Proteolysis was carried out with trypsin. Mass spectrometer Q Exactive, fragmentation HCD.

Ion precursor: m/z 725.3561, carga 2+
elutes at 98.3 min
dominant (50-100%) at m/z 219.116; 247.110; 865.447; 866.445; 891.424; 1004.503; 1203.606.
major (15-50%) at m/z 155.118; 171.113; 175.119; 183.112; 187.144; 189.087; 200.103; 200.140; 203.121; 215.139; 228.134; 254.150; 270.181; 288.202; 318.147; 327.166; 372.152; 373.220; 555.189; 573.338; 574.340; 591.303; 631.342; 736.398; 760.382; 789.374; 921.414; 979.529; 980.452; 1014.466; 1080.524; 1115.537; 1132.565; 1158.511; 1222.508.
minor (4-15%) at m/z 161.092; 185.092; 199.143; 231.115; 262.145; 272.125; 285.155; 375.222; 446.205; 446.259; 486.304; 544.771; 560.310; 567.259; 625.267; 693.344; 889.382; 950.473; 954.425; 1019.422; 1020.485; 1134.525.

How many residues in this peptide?
The peptide has 13 residues.

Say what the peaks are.
262.145 y(2) +DK | 375.222 y(3) +L | 446.259 y(4) +A | 560.310 y(5) +N | 631.342 y(6) +A | 760.382 y(7) +E | 891.424 y(8) +M | 1004.503 y(9) +L | 1132.565 y(10) +Q | 1203.606 y(11) +A | 247.110 b(2) +M[Oxidation]V | 318.147 b(3) +A | 446.205 b(4) +Q | 1115.537 y(10)-NH3 | 183.112 b(2)-CH4SO | 254.150 b(3)-CH4SO | 219.116 a(2)

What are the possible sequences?
M[Oxidation]VAQLMEANALDK
Chance of being right: 99%
Could also be: nothing close

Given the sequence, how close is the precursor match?
Taking 725.3574 as the calculated m/z, the error equals -1.9 ppm.

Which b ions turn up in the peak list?
b2, b3 and b4.

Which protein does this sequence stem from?
Pyruvate carboxylase c-terminal domain (pycA, O67484), residues 329 to 341.

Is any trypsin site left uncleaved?
Zero.